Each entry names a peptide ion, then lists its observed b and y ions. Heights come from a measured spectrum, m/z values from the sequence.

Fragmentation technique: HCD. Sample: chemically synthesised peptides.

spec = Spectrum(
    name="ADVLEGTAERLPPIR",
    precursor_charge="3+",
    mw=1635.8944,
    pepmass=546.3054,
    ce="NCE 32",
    MZ=[175.119, 187.071, 286.140, 376.250, 399.224, 476.290, 482.309, 526.814, 555.325, 595.393, 619.846, 676.388, 725.922, 757.373, 783.436],
    y=[8, 8, 18, 4, 2, 2, 7, 3, 56, 2, 98, 100, 31, 2, 12],
    ion=["y_1", "b_2", "b_3", "y_6++", "b_4", "y_8++", "y_4", "y_9++", "y_10++", "y_5", "y_11++", "y_12++", "y_13++", "b_8", "y_14++"]
)

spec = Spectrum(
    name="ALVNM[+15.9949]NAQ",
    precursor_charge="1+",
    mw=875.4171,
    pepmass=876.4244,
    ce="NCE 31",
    MZ=[147.076, 185.128, 332.156, 398.240, 479.192, 545.275, 593.235, 659.318, 692.303, 730.355],
    y=[56, 56, 58, 51, 67, 96, 95, 53, 35, 100],
    ion=["y_1", "b_2", "y_3", "b_4", "y_4", "b_5", "y_5", "b_6", "y_6", "b_7"]
)

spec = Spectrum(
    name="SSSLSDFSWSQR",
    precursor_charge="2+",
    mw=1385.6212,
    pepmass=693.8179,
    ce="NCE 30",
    MZ=[175.071, 175.119, 262.103, 303.178, 375.187, 390.210, 462.219, 576.289, 663.321, 810.389, 925.416, 1012.448, 1125.532, 1212.564],
    y=[10, 11, 15, 6, 4, 18, 2, 21, 44, 42, 40, 100, 14, 13],
    ion=["b_2", "y_1", "b_3", "y_2", "b_4", "y_3", "b_5", "y_4", "y_5", "y_6", "y_7", "y_8", "y_9", "y_10"]
)

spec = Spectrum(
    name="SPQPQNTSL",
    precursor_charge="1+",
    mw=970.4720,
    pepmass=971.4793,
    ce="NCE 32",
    MZ=[185.092, 313.151, 410.203, 434.225, 538.262, 562.283, 652.305, 659.336, 753.353, 787.394, 840.385],
    y=[3, 12, 3, 5, 11, 3, 6, 100, 9, 3, 2],
    ion=["b_2", "b_3", "b_4", "y_4", "b_5", "y_5", "b_6", "y_6", "b_7", "y_7", "b_8"]
)

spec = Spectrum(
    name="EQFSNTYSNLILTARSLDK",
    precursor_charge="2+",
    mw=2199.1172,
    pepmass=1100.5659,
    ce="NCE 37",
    MZ=[147.113, 258.108, 405.177, 462.256, 618.357, 689.394, 790.442, 903.526, 1016.610, 1129.694, 1243.737, 1330.769, 1493.832, 1708.923, 1795.955],
    y=[16, 100, 21, 13, 21, 23, 64, 100, 65, 31, 37, 93, 68, 20, 23],
    ion=["y_1", "b_2", "b_3", "y_4", "y_5", "y_6", "y_7", "y_8", "y_9", "y_10", "y_11", "y_12", "y_13", "y_15", "y_16"]
)

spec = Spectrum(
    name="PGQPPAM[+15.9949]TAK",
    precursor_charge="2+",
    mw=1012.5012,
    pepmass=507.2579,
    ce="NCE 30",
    MZ=[147.113, 155.081, 218.150, 283.140, 317.665, 319.198, 366.191, 380.193, 466.233, 537.270, 634.323, 731.376, 916.456],
    y=[2, 8, 1, 63, 4, 2, 11, 4, 1, 3, 17, 100, 11],
    ion=["y_1", "b_2", "y_2", "b_3", "y_6++", "y_3", "y_7++", "b_4", "y_4", "y_5", "y_6", "y_7", "y_9"]
)